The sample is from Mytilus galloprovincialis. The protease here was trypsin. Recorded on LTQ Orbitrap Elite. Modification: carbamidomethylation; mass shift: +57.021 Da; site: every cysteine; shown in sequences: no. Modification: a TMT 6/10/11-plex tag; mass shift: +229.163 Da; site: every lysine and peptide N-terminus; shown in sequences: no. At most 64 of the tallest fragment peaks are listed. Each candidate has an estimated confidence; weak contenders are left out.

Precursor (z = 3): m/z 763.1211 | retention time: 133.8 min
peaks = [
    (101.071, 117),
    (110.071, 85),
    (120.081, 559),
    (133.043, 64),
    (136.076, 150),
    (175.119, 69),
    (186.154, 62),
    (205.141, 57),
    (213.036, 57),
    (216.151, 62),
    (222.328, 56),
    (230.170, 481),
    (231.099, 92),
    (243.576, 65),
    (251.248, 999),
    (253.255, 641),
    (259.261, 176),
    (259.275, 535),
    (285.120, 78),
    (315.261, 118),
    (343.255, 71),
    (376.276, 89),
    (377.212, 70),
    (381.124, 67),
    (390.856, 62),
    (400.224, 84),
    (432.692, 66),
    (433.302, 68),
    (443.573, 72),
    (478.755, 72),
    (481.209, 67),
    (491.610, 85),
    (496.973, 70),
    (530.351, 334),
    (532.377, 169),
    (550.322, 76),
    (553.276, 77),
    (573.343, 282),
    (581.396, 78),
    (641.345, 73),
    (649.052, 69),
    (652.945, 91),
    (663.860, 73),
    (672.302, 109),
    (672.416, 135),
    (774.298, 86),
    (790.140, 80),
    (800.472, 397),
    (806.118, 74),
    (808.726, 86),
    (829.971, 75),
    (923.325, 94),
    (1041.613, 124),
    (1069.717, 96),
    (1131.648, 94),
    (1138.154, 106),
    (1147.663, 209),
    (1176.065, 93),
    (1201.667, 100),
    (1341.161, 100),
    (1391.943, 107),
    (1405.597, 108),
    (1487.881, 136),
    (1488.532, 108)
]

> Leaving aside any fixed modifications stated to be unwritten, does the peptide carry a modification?
No, none to report.

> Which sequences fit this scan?
  LTEVQLQVTALTNDKR: 99%

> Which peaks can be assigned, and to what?
230.170  whole tag
800.472  b5
573.343  b3
1147.663  y8
532.377  y2
1487.881  y11
672.416  b4
1041.613  b7
315.261  a1
101.071  immonium Q
343.255  b1
175.119  y1

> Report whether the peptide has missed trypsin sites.
1 left uncut: after K15.